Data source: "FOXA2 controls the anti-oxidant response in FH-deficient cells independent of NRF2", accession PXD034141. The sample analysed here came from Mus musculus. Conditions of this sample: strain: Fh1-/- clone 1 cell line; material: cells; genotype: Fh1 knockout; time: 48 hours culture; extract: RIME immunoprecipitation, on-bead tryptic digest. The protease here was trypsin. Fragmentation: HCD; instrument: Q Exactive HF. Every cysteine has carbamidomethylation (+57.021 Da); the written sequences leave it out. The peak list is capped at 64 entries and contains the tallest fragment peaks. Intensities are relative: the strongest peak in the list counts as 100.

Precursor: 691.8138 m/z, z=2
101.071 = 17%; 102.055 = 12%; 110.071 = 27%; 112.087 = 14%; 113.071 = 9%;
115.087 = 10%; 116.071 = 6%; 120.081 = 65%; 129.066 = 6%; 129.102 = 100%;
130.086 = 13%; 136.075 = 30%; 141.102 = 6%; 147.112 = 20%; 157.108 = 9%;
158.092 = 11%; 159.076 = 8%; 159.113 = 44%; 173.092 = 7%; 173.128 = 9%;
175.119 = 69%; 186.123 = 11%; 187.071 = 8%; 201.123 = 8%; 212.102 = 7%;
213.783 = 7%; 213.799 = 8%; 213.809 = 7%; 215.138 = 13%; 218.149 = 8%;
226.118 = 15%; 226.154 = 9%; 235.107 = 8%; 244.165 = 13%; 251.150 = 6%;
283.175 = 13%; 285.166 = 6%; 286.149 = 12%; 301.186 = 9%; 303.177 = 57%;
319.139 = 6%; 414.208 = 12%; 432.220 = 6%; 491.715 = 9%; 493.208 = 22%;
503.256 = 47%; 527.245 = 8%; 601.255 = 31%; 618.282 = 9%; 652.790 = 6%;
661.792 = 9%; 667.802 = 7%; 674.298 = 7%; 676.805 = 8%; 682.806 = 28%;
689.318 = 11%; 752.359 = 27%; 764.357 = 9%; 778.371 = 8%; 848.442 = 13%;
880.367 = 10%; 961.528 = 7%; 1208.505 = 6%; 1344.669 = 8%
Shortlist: {"ASLEAAIADAEQR, carrying a calcium ion in place of two protons (+37.947 Da) at an undetermined site": 0.90}
Protein: Keratin, type II cytoskeletal 8 (Krt8, P11679); Protein's organism: Mus musculus
Fragment matches: 101.071 (imm. Q), 102.055 (imm. E), 112.087 (imm. R-NH3), 157.108 (y1-H2O), 158.092 (y1-NH3), 159.076 (b2), 175.119 (y1), 244.165 (a3), 285.166 (y2-H2O), 286.149 (y2-NH3), 303.177 (y2), 414.208 (y3-H2O), 432.220 (y3), 503.256 (y4), 601.255 (y5-NH3), 618.282 (y5), 682.806 (p-H2O^2+), 689.318 (y6), 880.367 (b9), 1208.505 (b12)